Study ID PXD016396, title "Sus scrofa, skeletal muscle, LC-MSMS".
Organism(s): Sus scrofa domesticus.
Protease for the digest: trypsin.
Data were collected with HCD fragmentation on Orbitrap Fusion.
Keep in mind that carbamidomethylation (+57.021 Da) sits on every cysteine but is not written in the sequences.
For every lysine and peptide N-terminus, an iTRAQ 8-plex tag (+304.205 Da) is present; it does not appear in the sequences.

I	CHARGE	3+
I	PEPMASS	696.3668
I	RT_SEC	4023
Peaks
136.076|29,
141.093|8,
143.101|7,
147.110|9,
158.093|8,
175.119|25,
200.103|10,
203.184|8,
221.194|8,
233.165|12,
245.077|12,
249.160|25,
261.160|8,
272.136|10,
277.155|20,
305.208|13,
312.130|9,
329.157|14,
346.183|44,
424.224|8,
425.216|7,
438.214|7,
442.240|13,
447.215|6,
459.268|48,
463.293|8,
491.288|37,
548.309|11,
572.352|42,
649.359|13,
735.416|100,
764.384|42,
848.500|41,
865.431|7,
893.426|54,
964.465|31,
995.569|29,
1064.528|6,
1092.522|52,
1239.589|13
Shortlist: {"WGTDEAQFIYILGNR": "very strong, 99%"}
Molecular formula: C89[13C]7H143N24[15N]O27 | Monoisotopic mass: 2086.0790 Da | Intensity explained: 90% | Cleavages seen: 13 of 14 | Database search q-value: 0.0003 | Precursor neutral mass: 2086.079 Da | Order not shown by the fragments: G13-N14
Explained peaks:
| m/z | ion |
|---|---|
| 175.119 | y1 |
| 346.183 | y3 |
| 459.268 | y4 |
| 572.352 | y5 |
| 735.416 | y6 |
| 848.500 | y7 |
| 995.569 | y8 |
| 491.288 | b1 |
| 548.309 | b2 |
| 649.359 | b3 |
| 764.384 | b4 |
| 893.426 | b5 |
| 964.465 | b6 |
| 1092.522 | b7 |
| 1239.589 | b8 |
| 158.093 | y1-NH3 |
| 272.136 | y2-NH3 |
| 329.157 | y3-NH3 |
| 442.240 | y4-NH3 |
| 463.293 | a1 |
| 865.431 | a5 |
| 1064.528 | a7 |
| 200.103 | int(AQ) |
| 233.165 | int(FI-CO) |
| 245.077 | int(DE) |
| 249.160 | int(IY-CO) |
| 261.160 | int(FI) |
| 277.155 | int(IY) |
| 424.224 | int(FIY) |
| 136.076 | Imm-Y |